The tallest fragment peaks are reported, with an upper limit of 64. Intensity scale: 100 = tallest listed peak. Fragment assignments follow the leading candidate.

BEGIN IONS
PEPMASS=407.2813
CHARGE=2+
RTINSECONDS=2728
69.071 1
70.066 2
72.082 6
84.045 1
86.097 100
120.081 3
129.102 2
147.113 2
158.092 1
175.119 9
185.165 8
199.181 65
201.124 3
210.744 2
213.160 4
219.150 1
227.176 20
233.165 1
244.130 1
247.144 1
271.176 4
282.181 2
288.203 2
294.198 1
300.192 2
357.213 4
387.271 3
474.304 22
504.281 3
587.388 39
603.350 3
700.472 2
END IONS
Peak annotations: 175.119 = y1 | 288.203 = y2 | 387.271 = y3 | 474.304 = y4 | 587.388 = y5 | 294.198 = y5++ | 700.472 = y6 | 227.176 = b2 | 158.092 = y1-NH3 | 271.176 = y2-NH3 | 199.181 = a2 | 185.165 = int. VL-CO | 201.124 = int. IS | 213.160 = int. VL | 282.181 = int. ISV-H2O | 300.192 = int. ISV | 72.082 = imm(V) | 86.097 = imm(L/I)
Hits:
  LIISVLR (confidence 99%)
Mass error: -0.4 ppm | Backbone bonds with an ion: 6 of 6 | From protein: Slr1143 protein (slr1143, P73272) | Species: Synechocystis sp. | Measured neutral mass: 812.548 Da

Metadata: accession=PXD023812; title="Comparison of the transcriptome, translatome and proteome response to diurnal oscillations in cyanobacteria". Organism: Synechocystis sp. PCC 6803 substr. GT-I. Conditions of this sample: strain: PCC 6803 substrain GT-I; material: cells; medium: BG-11; setting: turbidostat photobioreactor, artificial day-night light regime, 7% CO2. The proteins underwent trypsin digestion. For these measurements the instrument was Q Exactive HF and fragmentation was done by HCD.